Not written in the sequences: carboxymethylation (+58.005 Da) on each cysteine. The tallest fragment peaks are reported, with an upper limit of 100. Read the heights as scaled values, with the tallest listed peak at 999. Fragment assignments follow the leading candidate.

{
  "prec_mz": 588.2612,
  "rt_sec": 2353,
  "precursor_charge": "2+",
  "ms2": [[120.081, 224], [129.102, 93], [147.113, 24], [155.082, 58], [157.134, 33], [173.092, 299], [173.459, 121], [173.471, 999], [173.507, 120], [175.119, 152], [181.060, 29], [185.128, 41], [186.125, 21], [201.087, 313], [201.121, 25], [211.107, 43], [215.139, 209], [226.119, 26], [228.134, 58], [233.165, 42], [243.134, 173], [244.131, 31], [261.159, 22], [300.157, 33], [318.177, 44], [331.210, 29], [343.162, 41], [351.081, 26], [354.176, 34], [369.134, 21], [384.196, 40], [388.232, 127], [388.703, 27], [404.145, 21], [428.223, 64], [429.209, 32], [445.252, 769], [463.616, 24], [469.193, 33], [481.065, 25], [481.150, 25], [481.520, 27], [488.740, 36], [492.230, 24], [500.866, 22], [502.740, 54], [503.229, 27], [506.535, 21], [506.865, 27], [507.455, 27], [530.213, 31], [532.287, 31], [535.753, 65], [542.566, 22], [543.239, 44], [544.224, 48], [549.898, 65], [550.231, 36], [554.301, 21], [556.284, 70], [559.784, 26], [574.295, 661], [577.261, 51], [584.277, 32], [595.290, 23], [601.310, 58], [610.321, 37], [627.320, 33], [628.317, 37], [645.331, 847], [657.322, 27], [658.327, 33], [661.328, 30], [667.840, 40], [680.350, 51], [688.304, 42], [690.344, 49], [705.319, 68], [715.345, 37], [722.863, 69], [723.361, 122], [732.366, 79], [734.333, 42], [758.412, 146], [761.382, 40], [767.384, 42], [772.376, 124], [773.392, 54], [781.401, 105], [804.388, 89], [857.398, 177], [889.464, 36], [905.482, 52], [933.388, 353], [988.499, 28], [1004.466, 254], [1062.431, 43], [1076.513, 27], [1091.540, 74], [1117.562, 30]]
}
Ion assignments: y1+ = 147.11, y2+ = 261.16, y3+ = 318.18, y5+ = 601.31, y6+ = 658.33, y7+ = 715.35, y8+ = 772.38, y9+ = 933.39, y10+ = 1062.43, b2+ = 243.13, b3+ = 404.15, y1-H2O+ = 129.10, y2-NH3+ = 244.13, y5-NH3+ = 584.28, a2+ = 215.14
Rank 1: LECGGGPWGNK
Certainty: good, 90%
PTMs: only the fixed ones
Theoretical neutral mass: 1174.5077 Da
Mass error: +0.1 ppm
Intensity explained: 14%
Measured neutral mass: 1174.508 Da
Stretches of unproven order: P7-W8
Probable co-eluting peptide: AEVQDKGEFLAEGGGVR, 3+, precursor 587.96. Ions: y1+ = 175.12, b2+ = 201.09, b3+ = 300.16, y3+ = 331.21, y4+ = 388.23, y5+ = 445.25, b5+ = 543.24, y6+ = 574.30, y7+ = 645.33, y8+ = 758.41, b8+ = 857.40, y9+ = 905.48, b9+ = 1004.47

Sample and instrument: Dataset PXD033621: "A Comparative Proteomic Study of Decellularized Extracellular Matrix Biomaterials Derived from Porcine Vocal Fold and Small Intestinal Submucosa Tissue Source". Sample source (organism): Sus scrofa. The study compares the proteomes of decellularized extracellular matrix (dECM) biomaterials from two porcine tissue sources. Native vocal fold tissue, vocal fold dECM, and a commercial small intestinal submucosa dECM were each analysed in six runs. Conditions of this sample: material: vocal fold; treatment: decellularized. Proteins were subjected to digestion with trypsin. The peptides were measured on Orbitrap Fusion.